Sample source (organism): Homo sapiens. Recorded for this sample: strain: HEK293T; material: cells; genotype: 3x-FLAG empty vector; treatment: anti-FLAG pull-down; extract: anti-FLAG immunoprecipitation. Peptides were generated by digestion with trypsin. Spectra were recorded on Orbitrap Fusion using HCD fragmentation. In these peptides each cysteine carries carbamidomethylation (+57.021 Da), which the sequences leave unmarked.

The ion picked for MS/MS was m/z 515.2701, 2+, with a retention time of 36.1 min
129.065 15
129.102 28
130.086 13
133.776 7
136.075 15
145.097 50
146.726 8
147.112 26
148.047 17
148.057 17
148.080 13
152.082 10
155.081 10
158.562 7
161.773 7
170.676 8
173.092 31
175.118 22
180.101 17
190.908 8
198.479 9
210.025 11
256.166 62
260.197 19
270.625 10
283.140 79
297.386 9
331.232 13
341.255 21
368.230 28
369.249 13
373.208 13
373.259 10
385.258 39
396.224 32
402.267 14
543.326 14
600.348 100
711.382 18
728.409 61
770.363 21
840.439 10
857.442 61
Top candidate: TAEQGGTPIR [0.99]
PTMs: none; Molecular formula: C42H72N14O16; Matched intensity: 44%; Cleavages seen: 6 of 9; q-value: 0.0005; Species: Homo sapiens
Matched peaks: 600.348 y6, 728.409 y7, 857.442 y8, 145.097 a2, 385.258 y3, 173.092 b2, 368.230 y3-17, 175.118 y1, 711.382 y7-17, 543.326 y5, 155.081 b2-18